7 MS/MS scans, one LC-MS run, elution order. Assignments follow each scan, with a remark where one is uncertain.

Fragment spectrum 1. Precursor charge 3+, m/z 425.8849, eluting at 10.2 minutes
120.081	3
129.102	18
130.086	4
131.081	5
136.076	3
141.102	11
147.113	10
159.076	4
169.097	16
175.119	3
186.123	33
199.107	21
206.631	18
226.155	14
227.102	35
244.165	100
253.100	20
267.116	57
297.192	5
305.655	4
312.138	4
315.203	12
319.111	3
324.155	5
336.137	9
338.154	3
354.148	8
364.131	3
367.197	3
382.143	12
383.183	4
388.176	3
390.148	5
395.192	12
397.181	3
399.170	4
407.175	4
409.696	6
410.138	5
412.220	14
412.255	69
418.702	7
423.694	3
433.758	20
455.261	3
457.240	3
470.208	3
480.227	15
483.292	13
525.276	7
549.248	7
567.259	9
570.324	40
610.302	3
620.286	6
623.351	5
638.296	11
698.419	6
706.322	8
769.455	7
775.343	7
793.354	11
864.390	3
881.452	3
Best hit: MPEPTKSAPAPK with a sodium ion in place of a proton (+21.982 Da) (unlocalised) (prob. 0.90)
From protein: Histone H2B type 1-D (H2BC5, P58876)
Taxon: Homo sapiens
Fragment ions:
147.113,y1
244.165,y2
315.203,y3
412.255,y4
206.631,y4 2+
483.292,y5
570.324,y6
698.419,y7
706.322,b6
793.354,b7
397.181,b7 2+
864.390,b8
129.102,y1-H2O
130.086,y1-NH3
226.155,y2-H2O
297.192,y3-H2O
775.343,b7-H2O
388.176,b7-H2O 2+
423.694,b8-H2O 2+

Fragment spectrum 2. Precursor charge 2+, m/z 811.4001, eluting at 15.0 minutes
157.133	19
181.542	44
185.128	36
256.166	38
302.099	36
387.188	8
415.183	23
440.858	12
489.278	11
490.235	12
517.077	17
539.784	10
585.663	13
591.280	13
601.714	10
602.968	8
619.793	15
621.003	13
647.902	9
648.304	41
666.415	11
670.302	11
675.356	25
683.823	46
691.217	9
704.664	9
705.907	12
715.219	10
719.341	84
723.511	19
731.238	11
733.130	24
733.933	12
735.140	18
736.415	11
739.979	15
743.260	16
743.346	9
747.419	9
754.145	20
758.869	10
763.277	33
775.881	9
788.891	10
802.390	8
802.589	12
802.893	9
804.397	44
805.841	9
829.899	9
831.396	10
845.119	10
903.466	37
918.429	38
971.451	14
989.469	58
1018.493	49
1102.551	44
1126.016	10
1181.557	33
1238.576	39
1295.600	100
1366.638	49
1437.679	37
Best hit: ALAAGGYDVEK[Carbamidomethyl]NNSR (prob. 0.75) / other (prob. 0.25)
Fragment ions:
490.235,y4
675.356,y5
804.397,y6
903.466,y7
1018.493,y8
1181.557,y9
591.280,y9 2+
1238.576,y10
619.793,y10 2+
1295.600,y11
648.304,y11 2+
1366.638,y12
683.823,y12 2+
1437.679,y13
775.881,y14 2+
185.128,b2
256.166,b3
719.341,b8
157.133,a2
802.390,p-H2O 2+
802.893,p-NH3 2+

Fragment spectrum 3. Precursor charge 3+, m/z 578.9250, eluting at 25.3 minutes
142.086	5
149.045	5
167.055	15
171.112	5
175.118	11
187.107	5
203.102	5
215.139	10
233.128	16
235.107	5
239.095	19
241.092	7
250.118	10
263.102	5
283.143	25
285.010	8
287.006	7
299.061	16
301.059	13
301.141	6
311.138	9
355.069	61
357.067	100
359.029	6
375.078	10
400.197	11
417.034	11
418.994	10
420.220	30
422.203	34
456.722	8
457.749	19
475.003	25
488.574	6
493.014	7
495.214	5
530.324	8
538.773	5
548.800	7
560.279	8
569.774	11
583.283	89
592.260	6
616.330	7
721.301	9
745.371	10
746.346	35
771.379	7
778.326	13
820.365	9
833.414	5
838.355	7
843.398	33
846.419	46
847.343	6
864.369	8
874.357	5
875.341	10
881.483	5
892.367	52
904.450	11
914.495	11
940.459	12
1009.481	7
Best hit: K[Carboxymethyl]FEEEGNPYYSSAR (prob. 0.75) / other (prob. 0.25)
Fragment ions:
175.118,y1
420.220,y4
583.283,y5
746.346,y6
843.398,y7
422.203,y7 2+
592.260,b4
721.301,b5
778.326,b6
892.367,b7
495.214,b8 2+
874.357,b7-H2O
875.341,b7-NH3
864.369,a7

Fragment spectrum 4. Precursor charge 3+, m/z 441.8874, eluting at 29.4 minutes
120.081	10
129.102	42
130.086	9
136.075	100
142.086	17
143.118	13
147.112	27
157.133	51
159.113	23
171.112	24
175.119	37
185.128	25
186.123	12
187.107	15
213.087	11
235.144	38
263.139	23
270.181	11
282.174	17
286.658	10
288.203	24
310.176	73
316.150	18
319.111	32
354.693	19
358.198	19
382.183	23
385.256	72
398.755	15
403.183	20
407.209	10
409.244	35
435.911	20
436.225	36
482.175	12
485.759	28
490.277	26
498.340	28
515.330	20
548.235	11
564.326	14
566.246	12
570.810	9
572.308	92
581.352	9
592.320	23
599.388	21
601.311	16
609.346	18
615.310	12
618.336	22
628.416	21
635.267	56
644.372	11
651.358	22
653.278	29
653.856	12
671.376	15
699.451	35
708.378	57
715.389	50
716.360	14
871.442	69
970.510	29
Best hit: K[Carboxymethyl]ESYSVYVYK (prob. 0.75) / other (prob. 0.25)
Fragment ions:
147.112,y1
310.176,y2
409.244,y3
572.308,y4
286.658,y4 2+
671.376,y5
316.150,b2
403.183,b3
566.246,b4
653.278,b5
129.102,y1-H2O
130.086,y1-NH3
548.235,b4-H2O
635.267,b5-H2O
159.113,a1
136.075,imm Y

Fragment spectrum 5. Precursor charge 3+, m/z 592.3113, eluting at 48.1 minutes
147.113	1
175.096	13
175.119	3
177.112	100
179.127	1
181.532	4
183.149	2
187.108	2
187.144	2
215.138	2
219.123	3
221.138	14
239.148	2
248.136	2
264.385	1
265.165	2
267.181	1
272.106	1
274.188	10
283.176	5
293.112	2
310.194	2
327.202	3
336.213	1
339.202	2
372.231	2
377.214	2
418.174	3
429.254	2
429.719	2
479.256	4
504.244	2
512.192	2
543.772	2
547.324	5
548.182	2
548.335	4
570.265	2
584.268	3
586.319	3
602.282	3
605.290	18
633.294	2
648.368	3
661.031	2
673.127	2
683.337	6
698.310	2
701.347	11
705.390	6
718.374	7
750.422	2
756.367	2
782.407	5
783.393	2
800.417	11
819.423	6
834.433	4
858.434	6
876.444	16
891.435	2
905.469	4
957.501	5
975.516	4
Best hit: ENK[Carboxymethyl]TAVVVGTITDDVR (prob. 0.70) / other (prob. 0.30)
Fragment ions:
175.119,y1
274.188,y2
504.244,y4
605.290,y5
718.374,y6
819.423,y7
876.444,y8
975.516,y9
602.282,b5
701.347,b6
800.417,b7
858.434,y8-H2O
429.719,y8-H2O 2+
957.501,y9-H2O
479.256,y9-H2O 2+
584.268,b5-H2O
683.337,b6-H2O
782.407,b7-H2O
783.393,b7-NH3

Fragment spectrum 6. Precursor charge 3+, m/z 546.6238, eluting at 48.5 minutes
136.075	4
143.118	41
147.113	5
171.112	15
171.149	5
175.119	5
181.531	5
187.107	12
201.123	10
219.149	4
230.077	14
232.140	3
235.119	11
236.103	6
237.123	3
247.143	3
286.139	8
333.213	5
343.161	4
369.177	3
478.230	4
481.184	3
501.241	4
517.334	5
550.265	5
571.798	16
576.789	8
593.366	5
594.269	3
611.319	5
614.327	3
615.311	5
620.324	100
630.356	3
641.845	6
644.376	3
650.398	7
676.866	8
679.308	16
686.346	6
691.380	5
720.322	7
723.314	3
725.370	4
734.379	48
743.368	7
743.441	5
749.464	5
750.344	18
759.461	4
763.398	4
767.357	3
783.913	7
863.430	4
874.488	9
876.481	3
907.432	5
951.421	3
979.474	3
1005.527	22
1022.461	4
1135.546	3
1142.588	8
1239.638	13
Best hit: AVDIPHMDIEALK[Carboxymethyl]K (prob. 0.70) / other (prob. 0.30)
Fragment ions:
147.113,y1
333.213,y2
517.334,y4
759.461,y6
874.488,y7
1005.527,y8
1142.588,y9
571.798,y9 2+
1239.638,y10
620.324,y10 2+
676.866,y11 2+
734.379,y12 2+
783.913,y13 2+
171.112,b2
286.139,b3
611.319,y10-H2O 2+
725.370,y12-H2O 2+
143.118,a2
235.119,internal-PH
481.184,internal-PHMD
594.269,internal-PHMDI
723.314,internal-PHMDIE

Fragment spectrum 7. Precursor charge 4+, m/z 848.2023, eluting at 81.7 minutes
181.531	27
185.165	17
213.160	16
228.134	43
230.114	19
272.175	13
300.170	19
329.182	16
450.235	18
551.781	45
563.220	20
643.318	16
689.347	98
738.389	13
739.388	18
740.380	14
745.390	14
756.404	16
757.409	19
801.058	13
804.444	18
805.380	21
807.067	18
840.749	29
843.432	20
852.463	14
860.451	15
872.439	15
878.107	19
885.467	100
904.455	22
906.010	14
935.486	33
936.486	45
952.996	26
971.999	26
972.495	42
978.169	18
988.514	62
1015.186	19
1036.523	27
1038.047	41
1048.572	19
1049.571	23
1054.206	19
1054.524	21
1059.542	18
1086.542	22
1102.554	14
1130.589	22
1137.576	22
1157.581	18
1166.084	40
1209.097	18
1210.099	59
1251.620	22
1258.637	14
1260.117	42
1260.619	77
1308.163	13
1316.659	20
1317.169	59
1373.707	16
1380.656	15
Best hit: LVPQTAFTVTANAVANAAIQHNASLPVPAETGSK isolated at M+1 (prob. 0.90)
From protein: BRCA2-interacting transcriptional repressor EMSY (EMSY, Q7Z589)
Taxon: Homo sapiens
Residues whose order the peaks leave open: L1-V2, P3-A11, N12-A13, N16-A17, A18-L25, P26-V27, P28-K34
Fragment ions:
689.347,y7
885.467,y9
860.451,y17 2+
952.996,y19 2+
988.514,y20 2+
1038.047,y21 2+
1130.589,y23 2+
1059.542,y32 3+
213.160,b2
1308.163,y27-NH3 2+
185.165,a2

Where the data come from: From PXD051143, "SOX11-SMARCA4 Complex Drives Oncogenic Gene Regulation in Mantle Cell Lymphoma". The sample under study is from Homo sapiens. The sample: strain: JVM2; material: nuclear protein extract; genotype: BioID2 only (control); treatment: doxycycline 0.1 ug/mL and biotin 50 uM; time: 24 h; extract: streptavidin pull-down of biotinylated proteins. Enzyme: trypsin. Instrument: Orbitrap Fusion Lumos; fragmentation: HCD.